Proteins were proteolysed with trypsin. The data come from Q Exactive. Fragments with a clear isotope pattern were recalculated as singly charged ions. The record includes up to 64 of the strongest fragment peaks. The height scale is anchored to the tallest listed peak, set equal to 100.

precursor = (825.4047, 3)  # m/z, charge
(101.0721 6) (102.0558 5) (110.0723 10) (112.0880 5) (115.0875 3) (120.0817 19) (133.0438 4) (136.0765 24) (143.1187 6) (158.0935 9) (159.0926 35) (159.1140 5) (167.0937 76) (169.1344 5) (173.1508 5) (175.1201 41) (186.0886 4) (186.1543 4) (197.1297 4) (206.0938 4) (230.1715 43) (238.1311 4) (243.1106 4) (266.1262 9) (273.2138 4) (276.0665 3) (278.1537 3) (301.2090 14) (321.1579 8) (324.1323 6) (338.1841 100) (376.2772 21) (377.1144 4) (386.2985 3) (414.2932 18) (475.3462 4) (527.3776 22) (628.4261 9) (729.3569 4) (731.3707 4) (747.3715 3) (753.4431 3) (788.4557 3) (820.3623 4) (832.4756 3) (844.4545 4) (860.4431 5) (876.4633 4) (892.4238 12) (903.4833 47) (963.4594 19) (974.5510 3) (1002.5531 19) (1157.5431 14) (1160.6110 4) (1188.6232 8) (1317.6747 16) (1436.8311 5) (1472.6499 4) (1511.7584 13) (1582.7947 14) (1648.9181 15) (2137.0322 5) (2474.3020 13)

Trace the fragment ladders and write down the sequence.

The precursor sits at m/z 825.4047 with charge 3+, so the neutral mass is 2473.192 Da.

y ladder, read from the C-terminal end, beginning with water plus a proton (19.018):
y1 175.1201: +156.1023 = R
y2 338.1841: +163.0640 = Y
y? 729.3569: +391.1728 = residues left unassigned
y? 892.4238: +163.0669 = Y
y? 963.4594: +71.0356 = A
y? 1157.5431: +194.0837 = H(+57.02)
What is left from the last y ion to MH+: 1316.66 = residues left unassigned

b series, N-terminal end first, starting from the mass of a proton (1.007):
b1 301.2090: +300.2017 = A with the terminal +229.16
b2 414.2932: +113.0842 = L/I
b3 527.3776: +113.0844 = L/I
b4 628.4261: +101.0485 = T
b5 788.4557: +160.0296 = C(+57.02)
b6 903.4833: +115.0276 = D
b7 1002.5531: +99.0698 = V
b8 1188.6232: +186.0701 = W
b9 1317.6747: +129.0515 = E
b10 1511.7584: +194.0837 = H(+57.02)
b11 1582.7947: +71.0363 = A
b? 2137.0322: +554.2375 = residues left unassigned
Subtract the last b ion from the whole peptide (MH+, less water): 319.16 = maybe R + Y; order not shown

These steps get as far as (+229.16)-ALLTC(+57.02)DVWEH(+57.02)AY<gap 391.1728>YR, leaving the gaps open. L is written for L/I.

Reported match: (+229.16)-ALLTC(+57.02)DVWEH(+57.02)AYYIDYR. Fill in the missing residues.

Gap 391.1728 -> YID (391.174)
The whole peptide comes to 2473.194 Da, against 2473.192 measured.

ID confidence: 0.90
Assignments: 102.06 immonium E, 110.07 immonium H, 112.09 immonium R-NH3, 133.04 immonium C(cam), 136.08 immonium Y, 158.09 y1-NH3, 159.09 immonium W, 175.12 y1, 230.17 cleaved tag, 238.13 int. H(+57.02)A-CO, 266.13 int. H(+57.02)A, 273.21 a1, 276.07 int. C(+57.02)D, 301.21 b1, 321.16 y2-NH3, 324.13 int. EH(+57.02), 338.18 y2, 377.11 int. TC(+57.02)D, 386.30 a2, 414.29 b2, 527.38 b3, 628.43 b4, 729.36 y5, 747.37 b10-H2O^2, 788.46 b5, 892.42 y6, 903.48 b6, 963.46 y7, 1002.55 b7, 1157.54 y8, 1188.62 b8, 1317.67 b9, 1511.76 b10, 1582.79 b11, 2137.03 b15